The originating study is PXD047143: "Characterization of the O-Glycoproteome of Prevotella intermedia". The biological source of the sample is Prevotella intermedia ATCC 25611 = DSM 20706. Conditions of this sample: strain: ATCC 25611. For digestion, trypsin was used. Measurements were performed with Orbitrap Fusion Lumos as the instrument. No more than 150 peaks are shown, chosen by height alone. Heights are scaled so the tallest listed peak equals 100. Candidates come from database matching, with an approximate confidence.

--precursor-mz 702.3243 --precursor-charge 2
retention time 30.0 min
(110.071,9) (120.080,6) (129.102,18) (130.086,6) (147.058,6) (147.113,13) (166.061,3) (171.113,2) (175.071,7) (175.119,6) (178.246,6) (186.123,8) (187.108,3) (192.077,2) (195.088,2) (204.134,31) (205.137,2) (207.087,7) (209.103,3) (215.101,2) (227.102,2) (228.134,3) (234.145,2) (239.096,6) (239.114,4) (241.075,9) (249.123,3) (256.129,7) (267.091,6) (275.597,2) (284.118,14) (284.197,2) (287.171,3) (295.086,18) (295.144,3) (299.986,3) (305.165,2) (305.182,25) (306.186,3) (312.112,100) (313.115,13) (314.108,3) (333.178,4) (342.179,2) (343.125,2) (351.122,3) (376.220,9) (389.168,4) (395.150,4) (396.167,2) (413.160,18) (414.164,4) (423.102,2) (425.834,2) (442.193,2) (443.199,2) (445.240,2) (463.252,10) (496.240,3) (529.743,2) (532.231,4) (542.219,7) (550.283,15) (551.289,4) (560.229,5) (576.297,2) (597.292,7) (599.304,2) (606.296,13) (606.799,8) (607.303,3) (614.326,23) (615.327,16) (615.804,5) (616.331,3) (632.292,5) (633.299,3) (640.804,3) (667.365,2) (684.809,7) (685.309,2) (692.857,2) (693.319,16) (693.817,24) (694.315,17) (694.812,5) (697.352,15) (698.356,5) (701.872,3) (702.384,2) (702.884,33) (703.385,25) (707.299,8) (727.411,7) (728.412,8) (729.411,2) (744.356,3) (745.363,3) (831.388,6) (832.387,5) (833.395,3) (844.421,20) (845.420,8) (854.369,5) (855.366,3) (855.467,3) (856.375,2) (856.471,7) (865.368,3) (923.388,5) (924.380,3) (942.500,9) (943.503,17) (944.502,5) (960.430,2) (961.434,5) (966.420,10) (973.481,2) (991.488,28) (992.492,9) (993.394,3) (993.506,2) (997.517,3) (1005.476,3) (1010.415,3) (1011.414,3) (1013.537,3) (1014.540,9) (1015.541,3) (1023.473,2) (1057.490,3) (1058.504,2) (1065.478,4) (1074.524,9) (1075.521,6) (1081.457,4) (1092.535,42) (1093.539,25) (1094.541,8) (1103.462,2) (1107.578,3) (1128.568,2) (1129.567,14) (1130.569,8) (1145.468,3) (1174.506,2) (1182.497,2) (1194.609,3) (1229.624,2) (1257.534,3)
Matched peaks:
110.071: Imm-H
120.080: Imm-F
129.102: y1-H2O
130.086: y1-NH3
147.058: a1
147.113: y1
175.071: int. SS
186.123: y2-H2O
187.108: y2-NH3
204.134: y2
205.137: y2 iso1
239.114: int. HT
249.123: int. TF
284.118: a2
287.171: y3-H2O
295.144: int. FF
305.182: y3
306.186: y3 iso1
312.112: b2
313.115: b2 iso1
376.220: y4
395.150: b3-H2O
413.160: b3
414.164: b3 iso1
445.240: y5-H2O
463.252: y5
532.231: a4
542.219: b4-H2O
550.283: y6
551.289: y6 iso1
560.229: b4
606.296: y11-H2O^2
606.799: y11-H2O^2 iso1
607.303: y11-H2O^2 iso2
693.319: parent-H2O^2
693.817: parent-NH3^2
694.315: parent-NH3^2 iso1
694.812: parent-NH3^2 iso2
697.352: y7
698.356: y7 iso1
707.299: b5
844.421: y8
845.420: y8 iso1
854.369: b6
855.366: b6 iso1
856.375: b6 iso2
923.388: b7-H2O
973.481: y9-H2O
991.488: y9
992.492: y9 iso1
1010.415: b8-H2O
1011.414: b8-H2O iso1
1074.524: y10-H2O
1075.521: y10-H2O iso1
1081.457: b9-H2O
1092.535: y10
1093.539: y10 iso1
1094.541: y10 iso2
1182.497: b10-H2O
1257.534: b11
Candidate sequences:
  C(+71.04)HTFFFSSATGK: 75%
Observed mass: 1402.634 Da